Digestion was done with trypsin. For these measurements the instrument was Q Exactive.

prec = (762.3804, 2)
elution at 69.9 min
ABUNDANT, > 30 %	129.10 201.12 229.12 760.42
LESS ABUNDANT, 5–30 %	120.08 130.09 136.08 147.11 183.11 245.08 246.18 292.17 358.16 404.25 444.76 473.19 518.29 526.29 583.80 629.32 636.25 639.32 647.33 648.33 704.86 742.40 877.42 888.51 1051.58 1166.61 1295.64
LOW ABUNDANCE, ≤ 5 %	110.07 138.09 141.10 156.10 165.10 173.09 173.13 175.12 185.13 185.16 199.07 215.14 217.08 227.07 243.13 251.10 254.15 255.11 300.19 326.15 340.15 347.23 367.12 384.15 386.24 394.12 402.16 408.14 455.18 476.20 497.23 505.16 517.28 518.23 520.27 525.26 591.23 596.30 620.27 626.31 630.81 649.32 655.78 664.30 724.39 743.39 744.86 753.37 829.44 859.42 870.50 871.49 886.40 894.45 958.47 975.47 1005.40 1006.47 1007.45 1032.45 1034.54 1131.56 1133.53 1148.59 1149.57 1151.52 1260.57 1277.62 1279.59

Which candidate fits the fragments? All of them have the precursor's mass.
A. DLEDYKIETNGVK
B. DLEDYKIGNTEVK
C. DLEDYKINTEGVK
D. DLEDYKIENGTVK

(D)

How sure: secure, 99%
Fragment assignments: y1-H2O (129.10), y1-NH3 (130.09), immonium Y (136.08), y1 (147.11), a2 (201.12), internal LE-CO (215.14), internal ED-CO (217.08), internal ED-H2O (227.07), b2 (229.12), internal LE (243.13), internal ED (245.08), y2 (246.18), internal YK (292.17), b3-H2O (340.15), y3 (347.23), b3 (358.16), y4-H2O (386.24), internal ENGT (402.16), y4 (404.25), internal EDY (408.14), y8^2 (444.76), b4-H2O (455.18), b4 (473.19), y9-H2O^2 (517.28), y5 (518.29), internal DYKI (520.27), y9^2 (526.29), y10^2 (583.80), y6-H2O (629.32), b5 (636.25), y11-H2O^2 (639.32), y6 (647.33), y11^2 (648.33), y12^2 (704.86), y7-H2O (742.40), y7-NH3 (743.39), precursor-H2O^2 (753.37), y7 (760.42), b7-H2O (859.42), y8-H2O (870.50), y8-NH3 (871.49), b7 (877.42), y8 (888.51), b8 (1006.47), y9-NH3 (1034.54), y9 (1051.58), y10-H2O (1148.59), y10-NH3 (1149.57), y10 (1166.61), b11-H2O (1260.57), y11-H2O (1277.62), y11 (1295.64)